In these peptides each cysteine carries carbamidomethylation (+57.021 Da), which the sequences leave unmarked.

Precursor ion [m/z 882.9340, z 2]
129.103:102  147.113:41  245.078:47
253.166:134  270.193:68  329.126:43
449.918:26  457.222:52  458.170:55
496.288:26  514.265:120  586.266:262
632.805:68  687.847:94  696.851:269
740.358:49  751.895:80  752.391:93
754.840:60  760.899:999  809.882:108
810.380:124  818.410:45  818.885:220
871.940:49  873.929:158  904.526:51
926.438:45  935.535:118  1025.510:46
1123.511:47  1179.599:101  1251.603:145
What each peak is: y1 +K at 147.11 | y4 +E(+21.98)CK at 586.27 | y7 +PKD at 926.44 | y8 +V at 1025.51 | y10 +PE at 1251.60 | y12^2+ +IR at 760.90 | y13^2+ +D at 818.41 | b2 +ED at 245.08 | b4 +IR at 514.27 | b6 +PE at 740.36 | b10 at 1179.60 | b13^2+ +E(+21.98)CK at 809.88 | y1-H2O at 129.10 | y12-H2O^2+ at 751.90 | y12-NH3^2+ at 752.39 | precursor-H2O^2+ at 873.93 | int(IR) at 270.19 | int(IRPE) at 496.29 | b13^2+ isotope at 810.38
Leading candidate: EDIRPEVPKDECKK with a sodium ion in place of a proton (+21.982 Da) (unlocalised) [very likely]
Precursor neutral mass: 1763.853 Da

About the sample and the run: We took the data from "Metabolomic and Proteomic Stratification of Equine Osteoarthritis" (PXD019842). The biological source of the sample is Equus caballus. Experimental condition: material: synovial fluid; extract: native (no depletion). The protein sample was treated with trypsin for digestion. Instrument of acquisition: Q Exactive.